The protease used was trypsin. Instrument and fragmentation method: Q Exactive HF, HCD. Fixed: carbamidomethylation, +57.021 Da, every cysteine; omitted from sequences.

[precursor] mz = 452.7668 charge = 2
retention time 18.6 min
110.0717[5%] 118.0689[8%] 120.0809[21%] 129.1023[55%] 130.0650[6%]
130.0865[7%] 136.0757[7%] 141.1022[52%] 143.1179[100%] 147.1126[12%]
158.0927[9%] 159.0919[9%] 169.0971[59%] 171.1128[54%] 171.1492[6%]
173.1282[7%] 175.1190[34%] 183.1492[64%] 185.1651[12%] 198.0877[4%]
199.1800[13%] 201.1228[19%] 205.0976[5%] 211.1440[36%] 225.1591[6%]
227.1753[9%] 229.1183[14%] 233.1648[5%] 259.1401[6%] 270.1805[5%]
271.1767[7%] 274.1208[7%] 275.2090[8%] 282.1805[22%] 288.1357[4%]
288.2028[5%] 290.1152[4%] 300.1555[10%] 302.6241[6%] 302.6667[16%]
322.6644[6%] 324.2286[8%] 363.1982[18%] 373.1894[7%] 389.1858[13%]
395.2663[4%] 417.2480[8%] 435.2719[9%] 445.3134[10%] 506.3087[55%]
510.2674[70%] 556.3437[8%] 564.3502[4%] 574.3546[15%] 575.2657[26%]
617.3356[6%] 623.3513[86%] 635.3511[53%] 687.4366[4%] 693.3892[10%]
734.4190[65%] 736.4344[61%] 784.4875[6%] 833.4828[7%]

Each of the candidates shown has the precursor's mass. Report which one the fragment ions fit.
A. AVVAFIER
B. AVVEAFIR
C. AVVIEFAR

B

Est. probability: 99%
What each peak is: a2 143.1179, y6 734.4190, y4 506.3087, b2 171.1128, y5 635.3511, y1 175.1190, imm. F 120.0809, internal VEA 300.1555, y1-NH3 158.0927, y3 435.2719, y7++ 417.2480, y2-NH3 271.1767, y7 833.4828, b6 617.3356, b3 270.1805, y2 288.2028
Further peaks fit a co-eluting peptide: APLIFSTR [z=2] - b2 169.0971, b3 282.1805, y3 363.1982, b4 395.2663, y4 510.2674, y5 623.3513, y6 736.4344